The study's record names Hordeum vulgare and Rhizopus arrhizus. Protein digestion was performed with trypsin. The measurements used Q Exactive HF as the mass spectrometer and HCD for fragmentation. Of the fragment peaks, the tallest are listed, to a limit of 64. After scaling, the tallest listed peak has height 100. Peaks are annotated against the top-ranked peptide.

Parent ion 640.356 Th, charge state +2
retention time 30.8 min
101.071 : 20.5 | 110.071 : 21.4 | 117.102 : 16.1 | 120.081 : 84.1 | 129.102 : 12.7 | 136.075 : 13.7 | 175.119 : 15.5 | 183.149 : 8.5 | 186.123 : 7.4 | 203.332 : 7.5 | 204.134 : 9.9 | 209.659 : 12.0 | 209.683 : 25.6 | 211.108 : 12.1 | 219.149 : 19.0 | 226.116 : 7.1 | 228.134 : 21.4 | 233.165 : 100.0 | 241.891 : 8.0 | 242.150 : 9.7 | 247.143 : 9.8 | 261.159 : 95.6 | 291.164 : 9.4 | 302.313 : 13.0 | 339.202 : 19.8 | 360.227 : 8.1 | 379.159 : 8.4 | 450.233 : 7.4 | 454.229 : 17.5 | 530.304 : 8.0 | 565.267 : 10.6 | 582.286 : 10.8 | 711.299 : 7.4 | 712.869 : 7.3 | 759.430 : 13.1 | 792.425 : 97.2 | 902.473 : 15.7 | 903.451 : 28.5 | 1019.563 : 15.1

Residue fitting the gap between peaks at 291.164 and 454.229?
That is a gap of 163.065, so it matches tyrosine (Y) (residue mass 163.063).

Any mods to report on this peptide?
No modifications to list.

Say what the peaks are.
m/z 204.134: y2
m/z 291.164: y3
m/z 454.229: y4
m/z 582.286: y5
m/z 792.425: y7
m/z 261.159: b2
m/z 360.227: b3
m/z 129.102: y1-H2O
m/z 186.123: y2-H2O
m/z 902.473: y8-H2O
m/z 903.451: y8-NH3
m/z 233.165: a2
m/z 219.149: FV-CO internal
m/z 226.116: QP internal
m/z 228.134: VQ internal
m/z 242.150: IQ internal
m/z 247.143: FV internal
m/z 339.202: QPI internal
m/z 379.159: QYS internal
m/z 101.071: immonium Q
m/z 120.081: immonium F
m/z 136.075: immonium Y

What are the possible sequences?
  IFVQPIQYSGK (very strong, 99%)

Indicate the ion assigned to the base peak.
The ion a2 accounts for m/z 233.165: the first 2 residues (IF), charge 1+, minus CO.

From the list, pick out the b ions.
b2 and b3.

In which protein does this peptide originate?
Xaa-Pro aminopeptidase P (G6F51_007886, A0A9P6Y7U3, Rhizopus oryzae), residues 161 to 171 (shared; other genes: 1).